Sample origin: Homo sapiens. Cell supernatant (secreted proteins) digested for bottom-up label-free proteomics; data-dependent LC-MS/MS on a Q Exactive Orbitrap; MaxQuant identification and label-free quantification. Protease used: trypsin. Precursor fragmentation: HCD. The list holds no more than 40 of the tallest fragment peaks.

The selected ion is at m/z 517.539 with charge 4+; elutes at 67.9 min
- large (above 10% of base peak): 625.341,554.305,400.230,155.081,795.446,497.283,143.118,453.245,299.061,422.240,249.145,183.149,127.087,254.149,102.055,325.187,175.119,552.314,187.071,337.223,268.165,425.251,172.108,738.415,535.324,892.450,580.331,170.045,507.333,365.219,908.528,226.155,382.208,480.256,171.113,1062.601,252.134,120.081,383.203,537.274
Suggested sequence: GLPGVAGAVGEPGPLGIAGPPGAR
Estimated probability: 99%
Competing matches: none in contention
Modified residues: none
Monoisotopic mass: 2066.1273 Da
Matched intensity: 82%
Cleavages seen: 13 of 23
Species: Homo sapiens
Measured neutral mass: 2066.127 Da
Order not shown by the fragments: G1-L2, V5-G7, A8-E11, G13-P14, G16-I17, P21-A23
Explained peaks:
* 102.055 = imm(E)
* 127.087 = int(PG-CO)
* 143.118 = a2
* 155.081 = int(PG)
* 171.113 = b2
* 175.119 = y1
* 187.071 = int(GE)
* 249.145 = y5++
* 252.134 = int(PGP)
* 254.149 = int(PGV)
* 268.165 = b3
* 325.187 = b4
* 365.219 = int(PGPL)
* 382.208 = int(PGVAG)
* 383.203 = y4-NH3
* 400.230 = y4
* 422.240 = int(PGPLG)
* 453.245 = int(PGVAGA)
* 480.256 = y5-NH3
* 497.283 = y5
* 535.324 = int(PGPLGI)
* 537.274 = y6-NH3
* 552.314 = b7
* 554.305 = y6
* 580.331 = y13++
* 625.341 = y7
* 795.446 = y9
* 908.528 = y10
* 1062.601 = y12